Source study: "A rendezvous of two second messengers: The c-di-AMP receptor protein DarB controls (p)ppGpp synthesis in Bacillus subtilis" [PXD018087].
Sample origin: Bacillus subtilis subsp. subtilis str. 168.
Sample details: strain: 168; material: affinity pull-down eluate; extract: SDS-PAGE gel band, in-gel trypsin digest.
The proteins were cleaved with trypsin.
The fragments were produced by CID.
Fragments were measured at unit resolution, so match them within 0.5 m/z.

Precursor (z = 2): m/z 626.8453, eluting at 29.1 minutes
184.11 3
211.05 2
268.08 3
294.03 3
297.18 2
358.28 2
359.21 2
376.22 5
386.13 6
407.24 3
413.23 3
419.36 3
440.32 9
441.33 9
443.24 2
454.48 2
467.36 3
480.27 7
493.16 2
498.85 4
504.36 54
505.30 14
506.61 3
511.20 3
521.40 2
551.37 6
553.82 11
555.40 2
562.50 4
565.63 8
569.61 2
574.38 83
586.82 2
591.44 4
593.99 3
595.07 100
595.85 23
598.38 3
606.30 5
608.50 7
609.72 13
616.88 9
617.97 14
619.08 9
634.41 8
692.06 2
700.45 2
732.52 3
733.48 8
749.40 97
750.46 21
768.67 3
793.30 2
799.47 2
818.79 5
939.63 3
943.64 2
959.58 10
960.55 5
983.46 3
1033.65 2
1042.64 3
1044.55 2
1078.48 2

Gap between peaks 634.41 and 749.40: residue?
Gap: 114.99 | Match: aspartate (D) | Residue mass: 115.03

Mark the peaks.
y2: 294.03
y4: 504.36
y6: 733.48
y8: 983.46
b5: 634.41
b6: 749.40
b8: 959.58
b9^2: 553.82
precursor-H2O^2: 617.97
y4 13C: 505.30
b6 13C: 750.46
b8 13C: 960.55

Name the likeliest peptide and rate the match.
RLHINDPIM[+15.9949]K [firm, 99%]

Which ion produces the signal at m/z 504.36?
The annotation at m/z 504.36 is y4, which stands for the last 4 residues (PIMK), charge 1+.

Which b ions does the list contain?
b5, b6, b8 and b9.

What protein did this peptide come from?
Cyclic di-AMP receptor B (darB, O31698), residues 96 to 105.